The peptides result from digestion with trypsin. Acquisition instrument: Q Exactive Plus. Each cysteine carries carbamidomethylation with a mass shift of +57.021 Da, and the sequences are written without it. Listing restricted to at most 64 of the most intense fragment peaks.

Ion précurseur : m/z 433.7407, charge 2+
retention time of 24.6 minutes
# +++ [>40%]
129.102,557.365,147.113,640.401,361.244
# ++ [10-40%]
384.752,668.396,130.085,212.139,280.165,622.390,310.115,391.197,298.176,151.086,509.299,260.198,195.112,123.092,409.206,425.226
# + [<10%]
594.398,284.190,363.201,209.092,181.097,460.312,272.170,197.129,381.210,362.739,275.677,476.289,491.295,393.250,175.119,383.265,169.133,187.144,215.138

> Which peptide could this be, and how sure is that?
1. KT[+79.9663]PVTLK (confidence 0.99)

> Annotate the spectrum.
129.102 [y_1-H2O]; 130.085 [y_1-NH3]; 147.113 [y_1]; 169.133 [internal PV-CO]; 187.144 [internal TL-CO]; 197.129 [internal PV]; 212.139 [b_2-H3PO4]; 215.138 [internal TL]; 260.198 [y_2]; 280.165 [internal PVT-H2O]; 298.176 [internal PVT]; 310.115 [b_2]; 361.244 [y_3]; 384.752 [parent-H3PO4++]; 425.226 [parent-NH3++]; 460.312 [y_4]; 557.365 [y_5]; 622.390 [b_6-H3PO4]; 640.401 [y_6-H3PO4]

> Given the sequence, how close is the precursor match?
The calculated m/z comes out at 433.7410, for an error of -0.7 ppm.

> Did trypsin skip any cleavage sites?
Missed cleavage count: 1; located after K1.